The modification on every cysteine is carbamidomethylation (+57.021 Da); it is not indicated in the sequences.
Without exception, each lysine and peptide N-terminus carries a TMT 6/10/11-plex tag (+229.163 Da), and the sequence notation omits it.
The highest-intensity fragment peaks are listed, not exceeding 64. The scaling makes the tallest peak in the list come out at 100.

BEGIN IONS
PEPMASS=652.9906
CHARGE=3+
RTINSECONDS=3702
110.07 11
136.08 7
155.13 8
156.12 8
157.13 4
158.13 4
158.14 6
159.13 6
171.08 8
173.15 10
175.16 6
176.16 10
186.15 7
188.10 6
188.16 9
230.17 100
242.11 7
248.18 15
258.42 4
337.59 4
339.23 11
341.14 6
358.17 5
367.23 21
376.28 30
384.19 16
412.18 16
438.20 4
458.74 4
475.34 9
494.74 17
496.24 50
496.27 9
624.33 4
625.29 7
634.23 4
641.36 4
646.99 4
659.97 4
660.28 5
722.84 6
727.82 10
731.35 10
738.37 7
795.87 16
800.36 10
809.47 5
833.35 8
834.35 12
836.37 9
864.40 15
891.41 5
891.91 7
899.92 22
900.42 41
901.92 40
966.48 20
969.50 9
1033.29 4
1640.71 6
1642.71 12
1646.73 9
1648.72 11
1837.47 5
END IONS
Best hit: HEQNIDCGGGYVK, carrying a sodium ion in place of a proton (+21.982 Da) at an undetermined site, 90%
Species: Mus musculus
Assignments:
mz,ion
110.07,H immonium
136.08,Y immonium
230.17,cleaved tag
339.23,a1
367.23,b1
376.28,y1
475.34,y2
494.74,b6^2
496.27,b2
624.33,b3
646.99,precursor-H2O^3
660.28,b10^2
722.84,y11-NH3^2
731.35,y11^2
738.37,b4
795.87,y12^2
809.47,y6
969.50,y7

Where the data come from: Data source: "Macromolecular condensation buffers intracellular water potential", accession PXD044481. Sampled organism(s): Mus musculus. The sample: material: primary lung fibroblasts; tmt channels: control, hypoosmotic, hyperosmotic, low temperature, high temperature (duplicates) mixed in one run. Protein cleavage by trypsin. How were the spectra acquired? On Q Exactive, using HCD.